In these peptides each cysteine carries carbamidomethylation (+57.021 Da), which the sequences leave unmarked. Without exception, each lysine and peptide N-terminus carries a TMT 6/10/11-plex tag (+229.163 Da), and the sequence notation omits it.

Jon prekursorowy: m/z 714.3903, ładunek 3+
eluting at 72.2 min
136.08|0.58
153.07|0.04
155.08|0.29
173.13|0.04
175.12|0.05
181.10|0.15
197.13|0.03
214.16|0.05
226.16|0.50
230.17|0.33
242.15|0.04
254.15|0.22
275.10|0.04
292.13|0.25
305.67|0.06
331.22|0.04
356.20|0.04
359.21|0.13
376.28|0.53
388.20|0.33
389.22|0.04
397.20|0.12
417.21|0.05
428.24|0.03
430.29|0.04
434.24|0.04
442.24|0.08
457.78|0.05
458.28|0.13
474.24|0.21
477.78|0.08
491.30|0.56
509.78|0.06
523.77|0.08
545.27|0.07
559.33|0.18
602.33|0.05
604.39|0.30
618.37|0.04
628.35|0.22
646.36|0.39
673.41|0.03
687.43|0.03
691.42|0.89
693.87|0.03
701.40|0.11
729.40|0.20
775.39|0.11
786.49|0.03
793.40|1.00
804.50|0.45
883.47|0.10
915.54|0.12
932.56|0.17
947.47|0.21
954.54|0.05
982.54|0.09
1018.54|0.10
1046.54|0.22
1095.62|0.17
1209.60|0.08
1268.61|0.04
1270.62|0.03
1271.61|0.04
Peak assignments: 376.28 -> y(1) +K; 491.30 -> y(2) +D; 604.39 -> y(3) +I; 691.42 -> y(4) +S; 804.50 -> y(5) +L; 932.56 -> y(6) +Q; 1095.62 -> y(7) +Y; 359.21 -> b(1) +E; 458.28 -> b(2) +V; 559.33 -> b(3) +T; 646.36 -> b(4) +S; 793.40 -> b(5) +M(+15.99); 947.47 -> b(7) +PG; 1046.54 -> b(8) +V; 1209.60 -> b(9) +Y; 673.41 -> y(4)-H2O; 786.49 -> y(5)-H2O; 915.54 -> y(6)-NH3; 457.78 -> y(6)-H2O++; 883.47 -> y(14)-NH3++; 628.35 -> b(4)-H2O; 729.40 -> b(5)-CH4SO; 775.39 -> b(5)-H2O; 982.54 -> b(8)-CH4SO; 331.22 -> a(1); 430.29 -> a(2); 618.37 -> a(4); 1018.54 -> a(8); 155.08 -> internal-PG; 214.16 -> internal-QL-CO; 242.15 -> internal-QL; 254.15 -> internal-PGV; 292.13 -> internal-YQ; 417.21 -> internal-PGVY; 545.27 -> internal-PGVYQ; 136.08 -> imm. Y; 230.17 -> whole tag
Shortlist:
#1 EVTSM(+15.99)PGVYQLSIDK | 99%
Calculated monoisotopic mass: 2140.1492 Da; Taxon: Synechococcus elongatus; Order not fixed by the main ion series: P6-G7

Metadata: The sample derives from Synechococcus elongatus PCC 7942 = FACHB-805. Sample conditions: strain: PCC 7942; time: dawn; extract: soluble supernatant fraction. The digesting enzyme was trypsin. Peptides were fragmented with HCD and the spectra were recorded on Orbitrap Fusion Lumos.